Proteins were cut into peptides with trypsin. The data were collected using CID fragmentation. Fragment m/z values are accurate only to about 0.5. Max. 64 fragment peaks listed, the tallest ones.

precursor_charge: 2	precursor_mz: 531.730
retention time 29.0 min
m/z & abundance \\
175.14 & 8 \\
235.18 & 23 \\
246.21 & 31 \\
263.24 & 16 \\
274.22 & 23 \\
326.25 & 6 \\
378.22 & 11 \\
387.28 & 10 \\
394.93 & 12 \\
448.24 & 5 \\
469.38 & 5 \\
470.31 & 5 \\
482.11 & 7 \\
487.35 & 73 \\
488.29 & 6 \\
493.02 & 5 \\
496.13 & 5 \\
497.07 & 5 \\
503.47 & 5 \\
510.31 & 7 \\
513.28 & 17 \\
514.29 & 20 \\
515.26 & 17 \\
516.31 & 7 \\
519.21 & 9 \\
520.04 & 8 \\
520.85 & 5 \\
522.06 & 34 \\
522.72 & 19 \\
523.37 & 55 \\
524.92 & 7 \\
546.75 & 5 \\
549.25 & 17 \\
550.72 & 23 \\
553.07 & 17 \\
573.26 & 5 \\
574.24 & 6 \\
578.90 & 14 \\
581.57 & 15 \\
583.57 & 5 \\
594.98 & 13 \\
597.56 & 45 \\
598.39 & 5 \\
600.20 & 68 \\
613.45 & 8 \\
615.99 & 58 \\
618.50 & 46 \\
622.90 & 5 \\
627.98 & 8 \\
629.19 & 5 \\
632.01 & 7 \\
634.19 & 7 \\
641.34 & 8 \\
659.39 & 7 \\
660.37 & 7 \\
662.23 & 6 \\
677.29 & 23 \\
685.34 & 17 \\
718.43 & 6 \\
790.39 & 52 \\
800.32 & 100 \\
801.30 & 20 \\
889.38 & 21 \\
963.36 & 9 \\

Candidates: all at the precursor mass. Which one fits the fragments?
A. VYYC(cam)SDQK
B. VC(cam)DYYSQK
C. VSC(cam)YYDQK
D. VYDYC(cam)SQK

The answer is VYDYC(cam)SQK, option D.

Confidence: 95%
Fragment matches: y6 (800.32), y4 (522.06), a2 (235.18), y6 M+1 (801.30), parent-H2O²⁺ (522.72), a4 (513.28), y5 (685.34), b2 (263.24), b3 (378.22), y7 (963.36)